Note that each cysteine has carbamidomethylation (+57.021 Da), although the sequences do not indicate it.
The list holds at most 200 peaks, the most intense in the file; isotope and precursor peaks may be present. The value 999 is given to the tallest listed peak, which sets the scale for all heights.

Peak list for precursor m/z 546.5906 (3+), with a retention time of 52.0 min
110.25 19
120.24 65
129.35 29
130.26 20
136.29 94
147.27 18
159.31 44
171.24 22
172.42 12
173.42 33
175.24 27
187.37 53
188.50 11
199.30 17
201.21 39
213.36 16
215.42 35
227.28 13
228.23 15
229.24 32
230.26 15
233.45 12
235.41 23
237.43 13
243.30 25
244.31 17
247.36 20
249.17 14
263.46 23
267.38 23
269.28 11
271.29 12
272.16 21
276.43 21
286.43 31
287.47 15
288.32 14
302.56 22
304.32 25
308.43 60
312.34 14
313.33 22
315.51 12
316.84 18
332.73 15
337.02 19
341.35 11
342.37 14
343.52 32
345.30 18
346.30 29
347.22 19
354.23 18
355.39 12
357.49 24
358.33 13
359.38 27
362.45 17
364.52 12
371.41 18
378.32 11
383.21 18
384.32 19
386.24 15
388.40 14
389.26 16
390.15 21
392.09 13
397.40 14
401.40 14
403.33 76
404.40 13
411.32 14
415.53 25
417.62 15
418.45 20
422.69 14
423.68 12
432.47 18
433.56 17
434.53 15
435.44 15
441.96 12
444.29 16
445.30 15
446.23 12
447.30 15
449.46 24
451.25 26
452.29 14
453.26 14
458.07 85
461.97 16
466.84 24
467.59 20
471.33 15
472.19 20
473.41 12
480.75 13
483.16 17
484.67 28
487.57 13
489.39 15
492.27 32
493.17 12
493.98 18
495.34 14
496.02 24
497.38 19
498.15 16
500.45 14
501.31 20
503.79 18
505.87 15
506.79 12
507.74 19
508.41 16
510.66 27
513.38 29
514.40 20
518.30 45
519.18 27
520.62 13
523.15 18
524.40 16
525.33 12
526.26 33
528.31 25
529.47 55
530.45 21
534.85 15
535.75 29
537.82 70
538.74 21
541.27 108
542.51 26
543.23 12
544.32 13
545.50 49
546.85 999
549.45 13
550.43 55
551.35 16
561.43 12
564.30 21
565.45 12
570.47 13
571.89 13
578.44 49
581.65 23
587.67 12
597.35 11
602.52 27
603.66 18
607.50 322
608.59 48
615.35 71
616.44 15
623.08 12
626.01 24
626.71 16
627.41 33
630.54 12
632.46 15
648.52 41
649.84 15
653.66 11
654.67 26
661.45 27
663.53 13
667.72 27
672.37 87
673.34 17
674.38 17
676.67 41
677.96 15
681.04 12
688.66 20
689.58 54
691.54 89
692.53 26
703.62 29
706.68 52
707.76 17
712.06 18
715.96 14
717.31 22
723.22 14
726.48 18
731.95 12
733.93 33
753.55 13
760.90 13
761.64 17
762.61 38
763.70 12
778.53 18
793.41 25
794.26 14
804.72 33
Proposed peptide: IENNMDQSVGFVER (very high, 99%)
Formula: C68H108N20O25S | Monoisotopic mass: 1636.7515 Da | Neutral mass: 1636.750 Da
Peak assignments: imm. F 120.24 | y1 175.24 | b2 243.30 | y3 403.33 | y3 isotope 404.40 | y4 550.43 | y4 isotope 551.35 | b5 602.52 | y5 607.50 | y5 isotope 608.59 | y6 706.68 | y6 isotope 707.76

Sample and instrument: The sample was obtained from Mus musculus. Experimental condition: material: retina; genotype: RhoP23H/WT heterozygous; health: retinitis pigmentosa model (autosomal dominant). The sample was digested using trypsin. MS2 spectra: HCD, acquired on Orbitrap Fusion Lumos. Fragment masses are of low resolution, good to about 0.5 m/z.